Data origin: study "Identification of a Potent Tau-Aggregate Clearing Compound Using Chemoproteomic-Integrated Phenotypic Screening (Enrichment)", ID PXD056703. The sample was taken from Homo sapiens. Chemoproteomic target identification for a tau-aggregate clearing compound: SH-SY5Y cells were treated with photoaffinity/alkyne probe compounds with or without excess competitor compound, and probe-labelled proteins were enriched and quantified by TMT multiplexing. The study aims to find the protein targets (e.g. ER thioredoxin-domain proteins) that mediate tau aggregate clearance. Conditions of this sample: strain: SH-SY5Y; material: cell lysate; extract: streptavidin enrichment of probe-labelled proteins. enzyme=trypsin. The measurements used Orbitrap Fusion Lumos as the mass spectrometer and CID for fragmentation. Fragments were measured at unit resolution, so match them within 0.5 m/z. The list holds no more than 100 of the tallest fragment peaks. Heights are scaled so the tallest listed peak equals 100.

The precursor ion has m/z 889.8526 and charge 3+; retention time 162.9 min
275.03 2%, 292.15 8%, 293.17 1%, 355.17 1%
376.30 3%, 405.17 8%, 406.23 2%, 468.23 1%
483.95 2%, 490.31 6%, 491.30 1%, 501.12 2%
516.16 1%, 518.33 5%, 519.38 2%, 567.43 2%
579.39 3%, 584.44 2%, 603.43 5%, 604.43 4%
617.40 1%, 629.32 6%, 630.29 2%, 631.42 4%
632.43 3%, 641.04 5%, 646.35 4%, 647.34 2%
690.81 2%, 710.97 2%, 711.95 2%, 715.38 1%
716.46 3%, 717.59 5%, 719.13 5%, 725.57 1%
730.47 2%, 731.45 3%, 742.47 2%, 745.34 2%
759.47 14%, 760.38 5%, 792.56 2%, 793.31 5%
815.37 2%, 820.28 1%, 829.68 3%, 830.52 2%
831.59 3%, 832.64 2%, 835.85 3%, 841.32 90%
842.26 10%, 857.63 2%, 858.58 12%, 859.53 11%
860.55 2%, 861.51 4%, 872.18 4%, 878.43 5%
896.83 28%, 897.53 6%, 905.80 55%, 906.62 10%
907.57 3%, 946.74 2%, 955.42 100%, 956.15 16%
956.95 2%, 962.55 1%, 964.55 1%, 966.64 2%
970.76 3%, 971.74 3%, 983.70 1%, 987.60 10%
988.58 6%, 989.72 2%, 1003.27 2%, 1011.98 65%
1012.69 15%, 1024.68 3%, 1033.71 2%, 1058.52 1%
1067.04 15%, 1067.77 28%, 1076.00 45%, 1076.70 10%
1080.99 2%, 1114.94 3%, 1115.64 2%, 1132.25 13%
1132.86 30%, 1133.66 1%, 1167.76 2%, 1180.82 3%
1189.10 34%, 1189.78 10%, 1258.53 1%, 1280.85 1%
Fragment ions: 376.30: y1, 490.31: y2, 603.43: y3, 716.46: y4, 829.68: y5, 1167.76: y8, 584.44: y8^2, 719.13: y11^2, 792.56: y12^2, 841.32: y13^2, 905.80: y14^2, 955.42: y15^2, 1011.98: y16^2, 1076.00: y17^2, 1132.25: y18^2, 1189.10: y19^2, 292.15: b2, 405.17: b3, 518.33: b4, 646.35: b5, 759.47: b6, 858.58: b7, 987.60: b8, 896.83: y14-H2O^2, 629.32: b5-NH3, 731.45: a6, 406.23: b3 13C, 491.30: y2 13C, 519.38: b4 13C, 630.29: b5-NH3 13C, 760.38: b6 13C, 988.58: b8 13C
Putative peptide: YQLLQLVEPFGVISNHLILNK[+229.1629] (firm, 99%)
Mods: a TMT 6/10/11-plex tag on K21
Precursor error: -0.1 ppm
Explained intensity: 66%
Backbone bonds with an ion: 15 of 20
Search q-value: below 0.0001
Protein: Matrin-3 (MATR3, P43243)
Measured neutral mass: 2666.536 Da